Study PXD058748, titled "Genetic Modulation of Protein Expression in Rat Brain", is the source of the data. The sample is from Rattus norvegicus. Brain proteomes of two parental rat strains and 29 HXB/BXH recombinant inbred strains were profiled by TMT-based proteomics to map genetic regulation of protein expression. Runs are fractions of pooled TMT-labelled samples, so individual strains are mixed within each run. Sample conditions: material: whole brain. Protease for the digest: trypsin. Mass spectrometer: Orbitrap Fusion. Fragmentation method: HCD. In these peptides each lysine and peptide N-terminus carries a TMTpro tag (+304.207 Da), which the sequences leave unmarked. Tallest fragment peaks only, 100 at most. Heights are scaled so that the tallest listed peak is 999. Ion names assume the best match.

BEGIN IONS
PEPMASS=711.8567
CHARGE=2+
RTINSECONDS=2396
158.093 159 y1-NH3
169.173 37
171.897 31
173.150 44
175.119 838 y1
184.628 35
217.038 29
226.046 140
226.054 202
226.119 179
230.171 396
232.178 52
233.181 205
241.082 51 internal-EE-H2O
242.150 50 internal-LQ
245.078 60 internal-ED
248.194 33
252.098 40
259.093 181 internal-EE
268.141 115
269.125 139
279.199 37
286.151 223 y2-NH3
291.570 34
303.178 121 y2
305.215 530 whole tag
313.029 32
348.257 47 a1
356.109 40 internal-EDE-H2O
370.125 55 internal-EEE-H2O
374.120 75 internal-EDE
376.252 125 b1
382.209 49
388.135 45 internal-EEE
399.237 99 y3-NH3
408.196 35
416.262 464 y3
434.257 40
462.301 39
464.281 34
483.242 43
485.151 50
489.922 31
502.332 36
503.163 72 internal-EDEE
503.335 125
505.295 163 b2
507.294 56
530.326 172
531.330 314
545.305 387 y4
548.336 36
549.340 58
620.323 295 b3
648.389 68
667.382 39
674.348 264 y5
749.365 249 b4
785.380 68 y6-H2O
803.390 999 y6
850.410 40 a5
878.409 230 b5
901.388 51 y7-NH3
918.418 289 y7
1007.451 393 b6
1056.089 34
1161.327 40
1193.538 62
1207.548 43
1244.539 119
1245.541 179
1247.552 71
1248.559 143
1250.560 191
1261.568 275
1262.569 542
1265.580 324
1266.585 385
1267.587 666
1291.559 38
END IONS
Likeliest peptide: AEDEEELQR, probability 0.99
Modifications: only the fixed ones
Molecular formula: C52[13C]7H96N14[15N]2O24
Precursor mass error: +2.1 ppm
Matched intensity: 52%
Cleavages seen: 8 of 8
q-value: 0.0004
Order not shown by the fragments: none